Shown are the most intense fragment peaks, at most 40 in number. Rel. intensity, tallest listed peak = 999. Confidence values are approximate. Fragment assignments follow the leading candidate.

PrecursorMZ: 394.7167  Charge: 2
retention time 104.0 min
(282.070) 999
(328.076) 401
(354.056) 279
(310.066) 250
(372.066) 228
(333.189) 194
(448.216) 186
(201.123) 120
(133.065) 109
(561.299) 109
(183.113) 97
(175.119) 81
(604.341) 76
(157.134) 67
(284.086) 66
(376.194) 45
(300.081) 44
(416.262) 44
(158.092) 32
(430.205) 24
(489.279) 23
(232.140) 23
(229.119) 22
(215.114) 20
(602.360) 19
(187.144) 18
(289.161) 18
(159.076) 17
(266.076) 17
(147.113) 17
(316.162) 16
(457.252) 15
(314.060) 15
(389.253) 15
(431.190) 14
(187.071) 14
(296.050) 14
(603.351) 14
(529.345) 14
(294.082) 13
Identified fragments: y1+ +R = 175.119; y2+ +G = 232.140; y3+ +G = 289.161; y4+ +S = 376.194; y5+ +I = 489.279; y6+ +L = 602.360; b2+ +GE = 187.071; y1-NH3+ = 158.092; y2-NH3+ = 215.114; a2+ = 159.076
Suggested sequence: GELISGGR, probability 90%
Elemental formula: C32H57N11O12 | Monoisotopic mass: 787.4188 Da | Backbone bonds with an ion: 6 of 7 | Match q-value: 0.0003 | Protein match: Possible acyl-CoA dehydrogenase FadE36 (fadE36, O69727) | Organism: Mycobacterium tuberculosis | Residues the ladder does not order: G1-E2

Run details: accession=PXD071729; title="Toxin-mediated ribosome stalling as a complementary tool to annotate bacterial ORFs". The sample under study is from Mycobacterium tuberculosis H37Rv. Cleavage enzyme: trypsin. Mass spectrometer: Orbitrap Eclipse.